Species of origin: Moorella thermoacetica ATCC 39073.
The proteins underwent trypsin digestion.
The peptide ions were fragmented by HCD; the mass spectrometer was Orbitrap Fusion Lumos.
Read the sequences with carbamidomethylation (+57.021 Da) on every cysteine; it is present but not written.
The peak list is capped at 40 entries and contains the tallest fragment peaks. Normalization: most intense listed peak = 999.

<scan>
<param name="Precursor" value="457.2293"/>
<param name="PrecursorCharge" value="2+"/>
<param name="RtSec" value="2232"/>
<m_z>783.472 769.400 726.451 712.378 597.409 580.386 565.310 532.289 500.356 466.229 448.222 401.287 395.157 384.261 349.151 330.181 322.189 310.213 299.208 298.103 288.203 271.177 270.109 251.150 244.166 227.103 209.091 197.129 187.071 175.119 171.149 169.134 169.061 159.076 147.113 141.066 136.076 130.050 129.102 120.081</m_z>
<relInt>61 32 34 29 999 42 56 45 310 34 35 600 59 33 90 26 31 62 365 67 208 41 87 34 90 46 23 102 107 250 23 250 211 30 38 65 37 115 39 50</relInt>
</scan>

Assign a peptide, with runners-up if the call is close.
SGGFNYIR
P(correct): 0.99

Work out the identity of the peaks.
175.119 y(1)
288.203 y(2)
565.310 y(4)
712.378 y(5)
769.400 y(6)
349.151 b(4)
271.177 y(2)-NH3
448.222 precursor-H2O(2+)
120.081 immonium F
136.076 immonium Y

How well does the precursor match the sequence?
A theoretical m/z of 457.2300 puts the error at -1.4 ppm.

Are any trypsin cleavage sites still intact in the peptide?
Count: 0.

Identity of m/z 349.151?
The peak at m/z 349.151 is b(4): the first 4 residues (SGGF), charge 1+.

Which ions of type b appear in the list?
b4.